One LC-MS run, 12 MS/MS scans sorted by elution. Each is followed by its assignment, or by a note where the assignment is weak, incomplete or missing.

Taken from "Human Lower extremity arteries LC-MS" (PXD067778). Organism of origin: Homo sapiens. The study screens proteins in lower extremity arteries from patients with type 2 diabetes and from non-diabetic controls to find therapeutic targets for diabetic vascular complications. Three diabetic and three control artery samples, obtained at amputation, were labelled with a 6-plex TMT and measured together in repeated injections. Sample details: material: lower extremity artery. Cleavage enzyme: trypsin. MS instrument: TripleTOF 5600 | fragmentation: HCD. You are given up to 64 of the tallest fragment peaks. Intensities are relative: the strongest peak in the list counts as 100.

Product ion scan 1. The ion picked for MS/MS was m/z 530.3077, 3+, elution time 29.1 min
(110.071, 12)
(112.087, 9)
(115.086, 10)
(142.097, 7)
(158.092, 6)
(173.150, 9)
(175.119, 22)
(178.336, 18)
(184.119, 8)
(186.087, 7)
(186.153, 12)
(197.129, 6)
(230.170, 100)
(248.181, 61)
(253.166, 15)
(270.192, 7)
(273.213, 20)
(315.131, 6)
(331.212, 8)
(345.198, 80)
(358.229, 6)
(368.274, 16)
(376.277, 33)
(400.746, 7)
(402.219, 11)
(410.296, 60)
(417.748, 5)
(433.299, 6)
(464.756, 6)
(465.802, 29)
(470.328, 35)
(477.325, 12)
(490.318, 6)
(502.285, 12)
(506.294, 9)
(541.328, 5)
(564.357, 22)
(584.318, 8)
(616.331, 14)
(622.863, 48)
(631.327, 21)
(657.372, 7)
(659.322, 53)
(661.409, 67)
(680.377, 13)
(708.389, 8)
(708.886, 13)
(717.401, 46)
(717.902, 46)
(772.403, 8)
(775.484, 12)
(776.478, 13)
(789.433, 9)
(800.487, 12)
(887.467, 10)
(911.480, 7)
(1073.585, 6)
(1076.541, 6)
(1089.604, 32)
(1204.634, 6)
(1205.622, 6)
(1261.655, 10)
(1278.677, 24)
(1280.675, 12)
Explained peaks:
m/z 376.28: y1 +K(+229.16)
m/z 477.33: y2 +T
m/z 564.36: y3 +S
m/z 661.41: y4 +P
m/z 331.21: y4^2
m/z 465.80: y6^2 +IR
m/z 622.86: y9^2 +GQE
m/z 345.20: b1 +(+229.16)-N(+0.98)
m/z 402.22: b2 +G
m/z 659.32: b4 +QE
m/z 772.40: b5 +I
m/z 464.76: b6^2 +R
m/z 800.49: y5-NH3
m/z 400.75: y5-NH3^2
m/z 911.48: b6-NH3
m/z 502.29: a3
m/z 631.33: a4
m/z 315.13: internal-GQE
m/z 112.09: Imm-R-NH3
m/z 230.17: tag ion
Candidates: {"(+229.16)-N(+0.98)GQEIRPSTK(+229.16)": "99%"}
Intensity explained: 45%; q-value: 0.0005; Source protein: Myosin-binding protein C, slow-type (MYBPC1, Q00872); Neutral mass: 1587.901 Da

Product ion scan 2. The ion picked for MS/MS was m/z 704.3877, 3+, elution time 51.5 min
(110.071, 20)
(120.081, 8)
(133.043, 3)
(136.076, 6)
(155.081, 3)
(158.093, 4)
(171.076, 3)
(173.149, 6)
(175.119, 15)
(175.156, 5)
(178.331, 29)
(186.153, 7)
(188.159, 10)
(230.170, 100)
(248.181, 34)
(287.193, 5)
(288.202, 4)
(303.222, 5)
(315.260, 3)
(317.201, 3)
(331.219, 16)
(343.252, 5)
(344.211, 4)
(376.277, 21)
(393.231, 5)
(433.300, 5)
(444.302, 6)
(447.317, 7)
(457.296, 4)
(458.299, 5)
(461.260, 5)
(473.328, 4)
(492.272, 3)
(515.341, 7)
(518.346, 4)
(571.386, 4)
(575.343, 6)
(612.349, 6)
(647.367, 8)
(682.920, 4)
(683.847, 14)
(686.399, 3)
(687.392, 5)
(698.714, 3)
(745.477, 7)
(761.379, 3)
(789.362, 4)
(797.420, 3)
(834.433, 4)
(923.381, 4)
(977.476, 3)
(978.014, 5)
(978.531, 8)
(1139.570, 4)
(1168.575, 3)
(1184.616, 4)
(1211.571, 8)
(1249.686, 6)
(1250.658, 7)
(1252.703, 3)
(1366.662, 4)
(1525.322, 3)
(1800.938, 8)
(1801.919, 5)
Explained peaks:
m/z 376.28: y1 +K(+229.16)
m/z 447.32: y2 +A
m/z 518.35: y3 +A
m/z 745.48: y5 +VQ
m/z 492.27: y7^2 +TD(+21.98)
m/z 1184.62: y9 +SN
m/z 834.43: y14^2
m/z 331.22: b1 +(+229.16)-T
m/z 444.30: b2 +I
m/z 515.34: b3 +A
m/z 1366.66: b11
m/z 303.22: a1
m/z 698.71: prec-NH3^3
m/z 230.17: tag ion
Candidates: {"(+229.16)-TIAQGNLSNTDVQAAK(+229.16) and a sodium ion in place of a proton (+21.982 Da), position not fixed by the fragments": "90%"}
Source protein: Cytochrome b-c1 complex subunit 2, mitochondrial (UQCRC2, P22695); Neutral mass: 2110.141 Da

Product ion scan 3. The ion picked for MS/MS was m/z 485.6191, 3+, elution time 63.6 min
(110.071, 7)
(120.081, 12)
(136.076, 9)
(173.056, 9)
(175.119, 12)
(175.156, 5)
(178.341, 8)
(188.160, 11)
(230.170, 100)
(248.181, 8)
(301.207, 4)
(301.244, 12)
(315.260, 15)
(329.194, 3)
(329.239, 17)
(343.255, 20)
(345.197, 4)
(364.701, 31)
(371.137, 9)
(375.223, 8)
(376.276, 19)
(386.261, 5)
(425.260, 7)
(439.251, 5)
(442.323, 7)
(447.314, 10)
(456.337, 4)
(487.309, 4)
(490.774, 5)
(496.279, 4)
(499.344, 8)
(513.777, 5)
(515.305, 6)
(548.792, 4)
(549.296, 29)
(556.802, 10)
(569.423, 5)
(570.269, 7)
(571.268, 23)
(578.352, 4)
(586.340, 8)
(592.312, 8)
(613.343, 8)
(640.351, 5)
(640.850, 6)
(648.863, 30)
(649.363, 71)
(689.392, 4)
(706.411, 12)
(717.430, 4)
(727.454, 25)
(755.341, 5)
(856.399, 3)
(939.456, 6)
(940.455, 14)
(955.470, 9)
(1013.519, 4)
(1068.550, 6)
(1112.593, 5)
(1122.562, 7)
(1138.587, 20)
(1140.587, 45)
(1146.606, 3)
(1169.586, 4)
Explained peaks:
m/z 376.28: y1 +K(+229.16)
m/z 447.31: y2 +A
m/z 578.35: y3 +M
m/z 706.41: y4 +Q
m/z 1013.52: y7 +GLD(+21.98)
m/z 1112.59: y8 +V
m/z 556.80: y8^2
m/z 343.26: b1 +(+229.16)-I
m/z 442.32: b2 +V
m/z 499.34: b3 +G
m/z 689.39: y4-NH3
m/z 345.20: y4-NH3^2
m/z 315.26: a1
m/z 230.17: tag ion
Candidates: {"(+229.16)-IVGLDQMAK(+229.16) + a sodium ion in place of a proton (+21.982 Da) (site open)": "90%"}
Source protein: Myosin-11 (MYH11, P35749); Neutral mass: 1453.835 Da

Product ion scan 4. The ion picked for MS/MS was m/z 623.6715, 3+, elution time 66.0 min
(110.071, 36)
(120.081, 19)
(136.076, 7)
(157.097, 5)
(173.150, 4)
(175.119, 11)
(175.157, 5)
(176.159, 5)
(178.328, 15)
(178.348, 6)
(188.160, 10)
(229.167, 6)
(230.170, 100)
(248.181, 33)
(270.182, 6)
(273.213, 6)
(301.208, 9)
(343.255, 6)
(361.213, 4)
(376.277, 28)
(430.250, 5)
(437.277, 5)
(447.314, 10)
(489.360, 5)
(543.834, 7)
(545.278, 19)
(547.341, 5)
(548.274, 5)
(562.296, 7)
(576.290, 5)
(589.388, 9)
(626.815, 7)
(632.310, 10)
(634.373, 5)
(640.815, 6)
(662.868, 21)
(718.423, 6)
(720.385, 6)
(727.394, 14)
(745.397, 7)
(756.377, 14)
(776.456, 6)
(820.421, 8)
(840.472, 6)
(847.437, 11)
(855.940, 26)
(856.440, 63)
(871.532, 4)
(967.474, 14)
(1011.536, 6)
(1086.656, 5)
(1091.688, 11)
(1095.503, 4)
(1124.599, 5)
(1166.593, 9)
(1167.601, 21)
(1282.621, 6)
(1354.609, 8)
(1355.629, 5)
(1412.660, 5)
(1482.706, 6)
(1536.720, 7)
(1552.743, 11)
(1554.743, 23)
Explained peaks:
m/z 376.28: y1 +K(+229.16)
m/z 447.31: y2 +A
m/z 589.39: y4 +AA
m/z 718.42: y5 +E
m/z 1011.54: y8 +AAE(+21.98)
m/z 662.87: y11^2 +SLL
m/z 720.39: y12^2 +D
m/z 301.21: b1 +(+229.16)-A
m/z 430.25: b2 +E
m/z 545.28: b3 +D
m/z 632.31: b4 +S
m/z 745.40: b5 +L
m/z 840.47: b6-H2O
m/z 273.21: a1
m/z 230.17: tag ion
Candidates: {"(+229.16)-AEDSLLAAEEAAAK(+229.16) with a sodium ion in place of a proton (+21.982 Da) (unlocalised)": "90%"}
Source protein: Isoform 6 of Tropomyosin alpha-1 chain (TPM1, P09493-6); Neutral mass: 1867.993 Da

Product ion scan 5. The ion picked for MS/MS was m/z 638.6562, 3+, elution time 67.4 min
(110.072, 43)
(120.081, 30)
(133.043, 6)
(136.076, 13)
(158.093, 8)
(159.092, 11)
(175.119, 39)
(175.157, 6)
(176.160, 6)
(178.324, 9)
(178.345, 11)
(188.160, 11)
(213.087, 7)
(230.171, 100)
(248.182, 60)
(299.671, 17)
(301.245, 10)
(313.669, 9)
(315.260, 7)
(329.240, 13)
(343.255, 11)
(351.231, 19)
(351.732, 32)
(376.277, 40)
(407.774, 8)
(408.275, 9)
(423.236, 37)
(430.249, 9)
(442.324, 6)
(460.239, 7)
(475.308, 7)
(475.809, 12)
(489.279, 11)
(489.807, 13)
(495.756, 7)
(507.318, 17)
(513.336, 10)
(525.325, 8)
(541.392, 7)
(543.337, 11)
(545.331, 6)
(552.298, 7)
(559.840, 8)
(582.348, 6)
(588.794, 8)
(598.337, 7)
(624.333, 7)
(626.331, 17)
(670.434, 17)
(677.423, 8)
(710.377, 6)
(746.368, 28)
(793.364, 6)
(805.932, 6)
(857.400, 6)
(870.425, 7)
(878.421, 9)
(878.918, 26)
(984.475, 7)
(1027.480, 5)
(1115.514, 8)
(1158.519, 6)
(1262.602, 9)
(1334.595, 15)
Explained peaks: -
Candidates: no reliable match
Neutral mass: 1912.947 Da

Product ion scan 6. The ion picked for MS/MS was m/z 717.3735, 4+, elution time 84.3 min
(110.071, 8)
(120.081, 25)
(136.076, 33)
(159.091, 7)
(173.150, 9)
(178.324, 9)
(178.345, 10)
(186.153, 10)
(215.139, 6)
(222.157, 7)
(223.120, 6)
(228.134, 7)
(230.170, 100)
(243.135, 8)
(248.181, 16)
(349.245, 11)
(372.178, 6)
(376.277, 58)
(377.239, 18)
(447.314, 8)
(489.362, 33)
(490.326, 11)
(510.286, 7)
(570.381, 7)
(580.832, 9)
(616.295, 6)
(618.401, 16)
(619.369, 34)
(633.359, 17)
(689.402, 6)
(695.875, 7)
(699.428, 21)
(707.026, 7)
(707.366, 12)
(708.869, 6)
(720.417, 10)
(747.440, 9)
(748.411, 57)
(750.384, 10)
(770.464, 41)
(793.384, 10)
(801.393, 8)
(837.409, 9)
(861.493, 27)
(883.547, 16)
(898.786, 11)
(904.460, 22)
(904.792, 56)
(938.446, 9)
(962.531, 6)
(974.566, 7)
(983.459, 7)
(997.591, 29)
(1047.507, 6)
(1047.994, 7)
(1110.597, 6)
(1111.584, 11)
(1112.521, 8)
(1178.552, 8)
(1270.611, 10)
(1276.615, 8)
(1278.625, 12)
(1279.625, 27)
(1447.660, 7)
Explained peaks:
m/z 376.28: y1 +K(+229.16)
m/z 489.36: y2 +I
m/z 618.40: y3 +E
m/z 747.44: y4 +E
m/z 962.53: y6 +SQ
m/z 633.36: y8^2 +RF
m/z 707.03: y15^3
m/z 377.24: b1 +(+229.16)-F
m/z 490.33: b2 +L
m/z 619.37: b3 +E
m/z 748.41: b4 +E
m/z 861.49: b5 +L
m/z 974.57: b6 +L
m/z 938.45: y13-NH3^2
m/z 349.25: a1
m/z 720.42: a4
m/z 372.18: internal-LEE
m/z 120.08: Imm-F
m/z 230.17: tag ion
m/z 707.37: y15^3 13C
Candidates: {"(+229.16)-FLEELLTTQC(+57.02)DRFSQEEIK(+229.16), carrying a sodium ion in place of a proton (+21.982 Da) at an undetermined site": "90%"}
Source protein: Myosin regulatory light chain 11 (MYL11, Q96A32); Neutral mass: 2865.465 Da

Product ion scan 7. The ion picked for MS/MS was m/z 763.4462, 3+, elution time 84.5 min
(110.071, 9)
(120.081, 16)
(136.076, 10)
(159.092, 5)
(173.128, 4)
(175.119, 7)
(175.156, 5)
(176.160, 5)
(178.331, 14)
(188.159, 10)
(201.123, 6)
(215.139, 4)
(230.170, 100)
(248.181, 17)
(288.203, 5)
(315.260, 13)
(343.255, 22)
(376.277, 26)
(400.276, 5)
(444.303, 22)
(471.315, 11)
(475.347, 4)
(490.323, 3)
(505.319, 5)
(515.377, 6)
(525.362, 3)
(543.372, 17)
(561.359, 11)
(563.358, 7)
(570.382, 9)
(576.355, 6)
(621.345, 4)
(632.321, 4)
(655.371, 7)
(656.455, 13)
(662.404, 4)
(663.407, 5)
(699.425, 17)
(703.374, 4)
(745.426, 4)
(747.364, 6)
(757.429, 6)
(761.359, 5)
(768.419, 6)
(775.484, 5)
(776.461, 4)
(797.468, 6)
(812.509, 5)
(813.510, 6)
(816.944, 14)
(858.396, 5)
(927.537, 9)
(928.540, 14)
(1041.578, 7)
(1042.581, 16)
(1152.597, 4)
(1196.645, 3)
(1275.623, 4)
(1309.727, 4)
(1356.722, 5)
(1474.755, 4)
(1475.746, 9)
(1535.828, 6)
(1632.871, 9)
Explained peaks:
m/z 376.28: y1 +K(+229.16)
m/z 561.36: y3 +GQ
m/z 662.40: y4 +T
m/z 775.48: y5 +L
m/z 1196.65: y9
m/z 1309.73: y10 +L
m/z 655.37: y10^2
m/z 1535.83: y12 +PE
m/z 768.42: y12^2
m/z 1632.87: y13 +P
m/z 816.94: y13^2
m/z 343.26: b1 +(+229.16)-L
m/z 444.30: b2 +T
m/z 543.37: b3 +V
m/z 656.46: b4 +L
m/z 525.36: b3-H2O
m/z 315.26: a1
m/z 515.38: a3
m/z 230.17: tag ion
Candidates: {"(+229.16)-LTVLPPELGNLDLTGQK(+229.16) with a sodium ion in place of a proton (+21.982 Da); the site is not settled": "90%"}
Source protein: Ras suppressor protein 1 (RSU1, Q15404); Neutral mass: 2287.317 Da

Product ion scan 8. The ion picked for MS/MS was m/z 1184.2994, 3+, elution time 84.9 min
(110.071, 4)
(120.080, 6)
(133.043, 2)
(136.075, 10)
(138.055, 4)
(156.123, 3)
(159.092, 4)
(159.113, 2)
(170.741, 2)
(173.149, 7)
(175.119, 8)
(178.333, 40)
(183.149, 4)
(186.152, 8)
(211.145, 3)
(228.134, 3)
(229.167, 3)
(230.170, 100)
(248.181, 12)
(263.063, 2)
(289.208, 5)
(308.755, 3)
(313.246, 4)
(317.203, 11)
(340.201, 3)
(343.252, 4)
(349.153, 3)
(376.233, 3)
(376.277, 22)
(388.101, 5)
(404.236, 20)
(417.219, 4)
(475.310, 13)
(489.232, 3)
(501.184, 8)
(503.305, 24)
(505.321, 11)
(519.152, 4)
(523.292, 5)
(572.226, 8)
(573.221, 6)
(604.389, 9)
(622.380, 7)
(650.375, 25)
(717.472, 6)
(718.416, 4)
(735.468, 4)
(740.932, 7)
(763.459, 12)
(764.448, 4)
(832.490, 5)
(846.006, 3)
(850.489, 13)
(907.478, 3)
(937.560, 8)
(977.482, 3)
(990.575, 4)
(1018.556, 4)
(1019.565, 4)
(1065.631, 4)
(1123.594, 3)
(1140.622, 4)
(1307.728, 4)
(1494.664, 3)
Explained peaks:
m/z 376.28: y1 +K(+229.16)
m/z 505.32: y2 +E
m/z 604.39: y3 +V
m/z 717.47: y4 +I
m/z 937.56: y6 +GY
m/z 317.20: b1 +(+229.16)-S
m/z 404.24: b2 +S
m/z 503.31: b3 +V
m/z 650.38: b4 +F
m/z 763.46: b5 +L
m/z 850.49: b6 +S
m/z 1123.59: b8 +WS
m/z 740.93: b9^2 +K(+229.16)
m/z 846.01: b11^2 +PI
m/z 1018.56: b7-H2O
m/z 289.21: a1
m/z 475.31: a3
m/z 622.38: a4
m/z 735.47: a5
m/z 183.15: internal-PI-CO
m/z 211.15: internal-PI
m/z 349.15: internal-QGY
m/z 718.42: internal-SWSK(+229.16)
m/z 120.08: Imm-F
m/z 133.04: Imm-C(cam)
m/z 136.08: Imm-Y
m/z 159.09: Imm-W
m/z 230.17: tag ion
m/z 1019.57: b7-H2O 13C
Candidates: {"(+229.16)-SSVFLSWSK(+229.16)PIYDGGC(+57.02)EIQGYIVEK(+229.16) with an M+1 precursor": "98%"}
Intensity explained: 65%; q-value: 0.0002; Source protein: Titin (TTN, Q8WZ42); Neutral mass: 3549.876 Da (M+1 peak)

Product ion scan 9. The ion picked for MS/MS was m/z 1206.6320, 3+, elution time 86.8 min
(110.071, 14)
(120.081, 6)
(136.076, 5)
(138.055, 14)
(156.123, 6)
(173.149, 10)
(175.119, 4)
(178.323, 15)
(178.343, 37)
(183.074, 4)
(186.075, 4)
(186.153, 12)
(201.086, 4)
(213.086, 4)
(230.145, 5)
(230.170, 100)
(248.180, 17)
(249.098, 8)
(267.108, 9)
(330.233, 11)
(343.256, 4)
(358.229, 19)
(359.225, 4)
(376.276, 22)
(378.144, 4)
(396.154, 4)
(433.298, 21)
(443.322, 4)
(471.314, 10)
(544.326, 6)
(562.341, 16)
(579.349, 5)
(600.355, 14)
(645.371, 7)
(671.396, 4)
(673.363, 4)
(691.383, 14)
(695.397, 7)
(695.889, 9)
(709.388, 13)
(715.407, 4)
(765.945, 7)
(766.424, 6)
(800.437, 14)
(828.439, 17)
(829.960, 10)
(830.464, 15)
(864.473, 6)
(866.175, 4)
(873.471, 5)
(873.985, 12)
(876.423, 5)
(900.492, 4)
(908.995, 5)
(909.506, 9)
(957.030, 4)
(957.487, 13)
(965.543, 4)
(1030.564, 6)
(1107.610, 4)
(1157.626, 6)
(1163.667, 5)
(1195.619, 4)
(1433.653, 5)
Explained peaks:
m/z 376.28: y1 +K(+229.16)
m/z 433.30: y2 +G
m/z 562.34: y3 +E
m/z 691.38: y4 +E
m/z 828.44: y5 +H
m/z 957.49: y6 +E
m/z 358.23: b1 +(+229.16)-Q
m/z 471.31: b2 +L
m/z 600.36: b3 +E
m/z 671.40: b4 +A
m/z 800.44: b5 +E
m/z 579.35: b6^2 +K(+229.16)
m/z 709.39: b8^2 +ME
m/z 765.95: b9^2 +L
m/z 829.96: b10^2 +Q
m/z 873.47: b11^2 +S
m/z 909.00: b12^2 +A
m/z 965.54: b13^2 +L
m/z 544.33: y3-H2O
m/z 673.36: y4-H2O
m/z 864.47: b11-H2O^2
m/z 900.49: b12-NH3^2
m/z 957.03: b13-NH3^2
m/z 330.23: a1
m/z 443.32: a2
m/z 183.07: internal-EA-H2O
m/z 201.09: internal-EA
m/z 249.10: internal-EH-H2O
m/z 267.11: internal-EH
m/z 396.15: internal-EHE
m/z 110.07: Imm-H
m/z 230.17: tag ion
m/z 830.46: b10^2 13C
Candidates: {"(+229.16)-QLEAEK(+229.16)MELQSALEEAEASLEHEEGK(+229.16) with an M+2 precursor": "99%"}
Intensity explained: 63%; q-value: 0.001; Source protein: Myosin-7 (MYH7, P12883); Neutral mass: 3616.874 Da (M+2 peak)

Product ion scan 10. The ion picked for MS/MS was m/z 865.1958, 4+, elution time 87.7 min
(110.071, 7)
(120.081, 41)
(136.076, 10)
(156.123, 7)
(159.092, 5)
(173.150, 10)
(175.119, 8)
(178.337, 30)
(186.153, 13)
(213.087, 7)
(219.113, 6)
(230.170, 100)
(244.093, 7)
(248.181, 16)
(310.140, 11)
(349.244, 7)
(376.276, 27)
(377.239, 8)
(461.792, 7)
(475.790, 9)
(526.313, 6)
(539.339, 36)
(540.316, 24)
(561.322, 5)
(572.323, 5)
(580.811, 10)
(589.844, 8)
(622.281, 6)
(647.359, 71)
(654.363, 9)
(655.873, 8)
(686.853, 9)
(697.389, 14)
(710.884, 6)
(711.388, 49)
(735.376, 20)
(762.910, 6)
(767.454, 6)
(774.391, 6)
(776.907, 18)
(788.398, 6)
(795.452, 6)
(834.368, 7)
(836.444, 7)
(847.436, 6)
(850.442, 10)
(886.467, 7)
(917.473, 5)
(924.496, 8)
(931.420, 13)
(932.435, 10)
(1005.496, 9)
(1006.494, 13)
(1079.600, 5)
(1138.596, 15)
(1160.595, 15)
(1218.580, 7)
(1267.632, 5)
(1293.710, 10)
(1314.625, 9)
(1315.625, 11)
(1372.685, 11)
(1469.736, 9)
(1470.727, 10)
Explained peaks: -
Candidates: unidentified
Neutral mass: 3456.754 Da

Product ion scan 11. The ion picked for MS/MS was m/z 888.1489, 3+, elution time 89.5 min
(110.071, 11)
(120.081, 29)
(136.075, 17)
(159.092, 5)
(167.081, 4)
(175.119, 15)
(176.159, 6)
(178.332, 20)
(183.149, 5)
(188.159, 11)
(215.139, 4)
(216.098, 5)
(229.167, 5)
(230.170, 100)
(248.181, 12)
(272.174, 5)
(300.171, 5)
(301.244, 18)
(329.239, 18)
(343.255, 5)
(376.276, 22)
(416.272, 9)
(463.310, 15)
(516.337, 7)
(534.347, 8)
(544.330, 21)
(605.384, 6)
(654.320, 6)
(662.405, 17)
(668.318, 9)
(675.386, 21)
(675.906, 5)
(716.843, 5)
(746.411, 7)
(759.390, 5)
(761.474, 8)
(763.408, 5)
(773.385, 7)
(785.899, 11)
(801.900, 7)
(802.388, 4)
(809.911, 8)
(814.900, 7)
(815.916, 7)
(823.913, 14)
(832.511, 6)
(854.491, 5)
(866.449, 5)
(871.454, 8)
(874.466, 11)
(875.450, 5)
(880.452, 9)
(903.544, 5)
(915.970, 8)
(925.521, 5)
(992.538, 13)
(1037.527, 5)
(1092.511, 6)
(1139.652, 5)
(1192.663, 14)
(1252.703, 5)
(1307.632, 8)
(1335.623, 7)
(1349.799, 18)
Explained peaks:
m/z 376.28: y1 +K(+229.16)
m/z 463.31: y2 +S
m/z 534.35: y3 +A
m/z 605.38: y4 +A
m/z 662.41: y5 +G
m/z 761.47: y6 +V
m/z 832.51: y7 +A
m/z 903.54: y8 +A
m/z 329.24: b1 +(+229.16)-V
m/z 416.27: b2 +S
m/z 544.33: b3 +Q
m/z 746.41: b5 +MA
m/z 874.47: b6 +Q
m/z 1037.53: b7 +Y
m/z 1335.62: b9 +FE(+21.98)
m/z 301.24: a1
m/z 516.34: a3
m/z 1307.63: a9
m/z 120.08: Imm-F
m/z 136.08: Imm-Y
m/z 230.17: tag ion
Candidates: {"(+229.16)-VSQMAQYFEPLTLAAVGAASK(+229.16), carrying a sodium ion in place of a proton (+21.982 Da) at an undetermined site": "90%"}
Source protein: Talin-1 (TLN1, Q9Y490); Neutral mass: 2661.425 Da

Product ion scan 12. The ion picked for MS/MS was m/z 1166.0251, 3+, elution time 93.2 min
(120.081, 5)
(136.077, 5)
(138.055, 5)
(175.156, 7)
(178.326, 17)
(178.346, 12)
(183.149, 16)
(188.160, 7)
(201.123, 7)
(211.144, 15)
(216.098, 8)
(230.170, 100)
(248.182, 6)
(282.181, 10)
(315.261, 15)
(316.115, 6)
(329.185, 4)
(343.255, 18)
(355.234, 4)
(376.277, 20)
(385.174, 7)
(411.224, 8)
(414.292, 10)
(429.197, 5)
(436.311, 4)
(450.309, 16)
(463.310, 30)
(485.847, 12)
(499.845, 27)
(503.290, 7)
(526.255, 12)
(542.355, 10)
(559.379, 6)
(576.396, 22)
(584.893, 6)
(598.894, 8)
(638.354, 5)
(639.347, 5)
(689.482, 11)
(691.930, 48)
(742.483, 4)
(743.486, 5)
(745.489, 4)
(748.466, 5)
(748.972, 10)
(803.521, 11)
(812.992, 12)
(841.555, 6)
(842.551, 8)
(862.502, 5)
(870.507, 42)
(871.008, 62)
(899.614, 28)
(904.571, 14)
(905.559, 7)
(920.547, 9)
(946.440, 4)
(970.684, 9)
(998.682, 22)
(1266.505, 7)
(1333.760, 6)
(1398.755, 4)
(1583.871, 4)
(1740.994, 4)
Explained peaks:
m/z 376.28: y1 +K(+229.16)
m/z 463.31: y2 +S
m/z 576.40: y3 +L
m/z 689.48: y4 +I
m/z 803.52: y5 +N
m/z 904.57: y6 +T
m/z 343.26: b1 +(+229.16)-L
m/z 414.29: b2 +A
m/z 542.36: b3 +Q
m/z 899.61: b4 +K(+229.16)
m/z 450.31: b4^2
m/z 998.68: b5 +V
m/z 499.85: b5^2
m/z 598.89: b7^2 +PT
m/z 691.93: b9^2 +AD
m/z 748.47: b10^2 +L
m/z 812.99: b11^2 +E
m/z 870.51: b12^2 +D
m/z 315.26: a1
m/z 970.68: a5
m/z 183.15: internal-LP-CO
m/z 201.12: internal-LS
m/z 211.14: internal-LP
m/z 216.10: internal-TN
m/z 282.18: internal-PLA
m/z 316.12: internal-AED
m/z 329.19: internal-ITN
m/z 385.17: internal-PTAD
m/z 411.22: internal-PLAE
m/z 429.20: internal-ADLE
m/z 526.26: internal-PLAED
m/z 230.17: tag ion
m/z 748.97: b10^2 13C
m/z 871.01: b12^2 13C
Candidates: {"(+229.16)-LAQK(+229.16)VPTADLEDVLPLAEDITNILSK(+229.16) with an M+2 precursor": "99%"}
Intensity explained: 77%; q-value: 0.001; Source protein: Vitamin D-binding protein (GC, P02774); Neutral mass: 3495.053 Da (M+2 peak)